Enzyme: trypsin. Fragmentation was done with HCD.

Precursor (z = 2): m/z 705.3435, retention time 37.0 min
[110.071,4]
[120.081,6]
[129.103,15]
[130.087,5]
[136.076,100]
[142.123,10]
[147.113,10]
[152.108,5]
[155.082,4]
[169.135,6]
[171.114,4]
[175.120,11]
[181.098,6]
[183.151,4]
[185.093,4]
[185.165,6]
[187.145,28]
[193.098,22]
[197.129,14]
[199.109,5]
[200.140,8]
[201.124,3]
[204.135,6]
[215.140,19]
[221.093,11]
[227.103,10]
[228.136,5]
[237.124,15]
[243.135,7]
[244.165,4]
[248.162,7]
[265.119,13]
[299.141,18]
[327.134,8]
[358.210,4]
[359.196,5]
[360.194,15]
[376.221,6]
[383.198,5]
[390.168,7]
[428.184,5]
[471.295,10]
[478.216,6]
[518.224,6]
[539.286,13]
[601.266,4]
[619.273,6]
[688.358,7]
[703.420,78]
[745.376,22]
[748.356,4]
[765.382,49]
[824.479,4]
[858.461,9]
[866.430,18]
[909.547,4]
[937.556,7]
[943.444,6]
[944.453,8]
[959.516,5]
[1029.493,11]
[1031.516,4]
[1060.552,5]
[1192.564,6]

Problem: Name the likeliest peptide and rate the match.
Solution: GYETTLGPIDESK, 99%

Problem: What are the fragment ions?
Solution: 147.113 -> y1; 478.216 -> y4; 688.358 -> y6; 745.376 -> y7; 858.461 -> y8; 959.516 -> y9; 1060.552 -> y10; 221.093 -> b2; 129.103 -> y1-H2O; 130.087 -> y1-NH3; 1029.493 -> b10-H2O; 193.098 -> a2; 136.076 -> imm. Y
Probably mixed in: LTYYTPEYQTK, 2+, precursor 703.85. Ions: 215.140 -> b2; 248.162 -> y2; 376.221 -> y3; 539.286 -> y4; 765.382 -> y6; 866.430 -> y7; 1192.564 -> y9